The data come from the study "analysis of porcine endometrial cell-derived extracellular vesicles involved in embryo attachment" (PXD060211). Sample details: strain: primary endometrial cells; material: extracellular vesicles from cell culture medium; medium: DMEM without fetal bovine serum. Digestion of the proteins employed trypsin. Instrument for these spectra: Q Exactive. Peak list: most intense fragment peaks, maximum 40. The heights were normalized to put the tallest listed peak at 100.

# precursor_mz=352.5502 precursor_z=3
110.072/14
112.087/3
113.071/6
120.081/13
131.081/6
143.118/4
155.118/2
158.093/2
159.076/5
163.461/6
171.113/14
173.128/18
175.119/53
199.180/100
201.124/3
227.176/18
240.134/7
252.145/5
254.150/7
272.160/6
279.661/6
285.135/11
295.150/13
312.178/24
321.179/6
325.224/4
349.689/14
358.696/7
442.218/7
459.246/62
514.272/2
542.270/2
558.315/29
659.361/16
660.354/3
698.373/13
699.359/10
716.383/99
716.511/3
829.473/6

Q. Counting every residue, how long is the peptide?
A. A total of 9 residues.

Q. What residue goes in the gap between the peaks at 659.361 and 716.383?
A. Gap 57.022: glycine (G), residue mass 57.021.

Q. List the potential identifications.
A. LLIGTVFHR, very high

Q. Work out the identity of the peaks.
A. {"110.072": "Imm-H", "112.087": "Imm-R-NH3", "120.081": "Imm-F", "131.081": "int. GT-CO", "143.118": "int. IG-CO", "158.093": "y1-NH3", "159.076": "int. GT", "171.113": "int. IG", "173.128": "int. TV-CO", "175.119": "y1", "199.180": "a2", "201.124": "int. TV", "227.176": "b2", "254.150": "int. IGT-H2O", "272.160": "int. IGT", "279.661": "y4++", "285.135": "int. FH", "295.150": "y2-NH3", "312.178": "y2", "321.179": "y5-H2O++", "349.689": "y6-H2O++", "358.696": "y6++", "442.218": "y3-NH3", "459.246": "y3", "558.315": "y4", "659.361": "y5", "698.373": "y6-H2O", "699.359": "y6-NH3", "716.383": "y6", "829.473": "y7"}

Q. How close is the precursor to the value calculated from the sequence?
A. Taking 352.5502 as the calculated m/z, the error equals 0.0 ppm.